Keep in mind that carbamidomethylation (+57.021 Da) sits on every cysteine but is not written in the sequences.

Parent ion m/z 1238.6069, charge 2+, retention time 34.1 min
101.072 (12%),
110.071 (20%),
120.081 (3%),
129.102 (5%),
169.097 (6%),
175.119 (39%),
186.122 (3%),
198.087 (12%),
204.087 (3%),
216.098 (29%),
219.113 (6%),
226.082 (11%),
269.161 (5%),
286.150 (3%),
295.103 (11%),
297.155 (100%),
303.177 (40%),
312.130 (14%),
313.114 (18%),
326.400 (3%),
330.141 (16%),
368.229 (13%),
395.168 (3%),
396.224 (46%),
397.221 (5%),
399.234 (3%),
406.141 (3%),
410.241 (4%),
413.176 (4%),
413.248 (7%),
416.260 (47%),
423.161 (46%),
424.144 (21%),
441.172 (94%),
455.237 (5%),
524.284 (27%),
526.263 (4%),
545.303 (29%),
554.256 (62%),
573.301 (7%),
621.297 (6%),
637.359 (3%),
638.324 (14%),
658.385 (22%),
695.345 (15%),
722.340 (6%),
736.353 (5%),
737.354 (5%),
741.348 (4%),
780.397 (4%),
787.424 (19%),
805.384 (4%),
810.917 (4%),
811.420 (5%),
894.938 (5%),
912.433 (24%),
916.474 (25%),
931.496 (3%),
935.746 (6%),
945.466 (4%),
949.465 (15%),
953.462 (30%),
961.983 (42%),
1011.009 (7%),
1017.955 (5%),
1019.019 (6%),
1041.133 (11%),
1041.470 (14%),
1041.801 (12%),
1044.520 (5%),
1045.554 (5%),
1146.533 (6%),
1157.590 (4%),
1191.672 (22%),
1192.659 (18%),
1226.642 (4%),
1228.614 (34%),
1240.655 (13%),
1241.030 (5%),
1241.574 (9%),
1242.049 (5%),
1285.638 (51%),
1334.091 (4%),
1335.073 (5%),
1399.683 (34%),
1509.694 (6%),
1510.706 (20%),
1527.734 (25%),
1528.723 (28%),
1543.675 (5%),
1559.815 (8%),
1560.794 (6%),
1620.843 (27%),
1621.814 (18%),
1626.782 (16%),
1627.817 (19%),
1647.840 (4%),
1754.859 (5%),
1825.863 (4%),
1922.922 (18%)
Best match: [-17.0265]-QNSQLPAQVQNGPSQEELEIQR
Confidence: very high
Molecular formula: C103H166N32O39
Error: +0.1 ppm
Matched intensity: 68%
Cleavages seen: 17 of 21
From protein: Protein enabled homolog (ENAH, Q8N8S7)
Observed mass: 2475.199 Da
Fragment matches: 101.07 immonium Q; 169.10 int PA; 175.12 y1; 198.09 a2; 216.10 int SQ; 226.08 b2; 286.15 y2-NH3; 295.10 b3-H2O; 297.16 int PAQ; 303.18 y2; 312.13 int NSQ-H2O; 313.11 b3; 330.14 int NSQ; 396.22 int PAQV; 399.23 y3-NH3; 410.24 int QLPA; 413.18 a4; 416.26 y3; 423.16 b4-H2O; 424.14 b4-NH3; 441.17 b4; 524.28 int PAQVQ; 526.26 a5; 545.30 y4; 554.26 b5; 638.32 int PAQVQN; 658.39 y5; 722.34 b7; 787.42 y6; 805.38 y14-NH3 2+; 916.47 y7; 949.47 b9; 953.46 y17-NH3 2+; 961.98 y17 2+; 1044.52 y8; 1228.61 y10; 1285.64 y11; 1399.68 y12; 1510.71 y13-NH3; 1527.73 y13; 1754.86 y15

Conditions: The material is from Homo sapiens. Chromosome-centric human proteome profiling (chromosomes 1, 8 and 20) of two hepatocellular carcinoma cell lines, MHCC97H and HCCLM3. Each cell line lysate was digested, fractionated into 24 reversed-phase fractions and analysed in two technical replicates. Conditions of this sample: run type: fraction series; strain: MHCC97H; material: cells; health: hepatocellular carcinoma; method: Q Exactive, data-dependent LC-MS/MS. Fragmentation technique: HCD.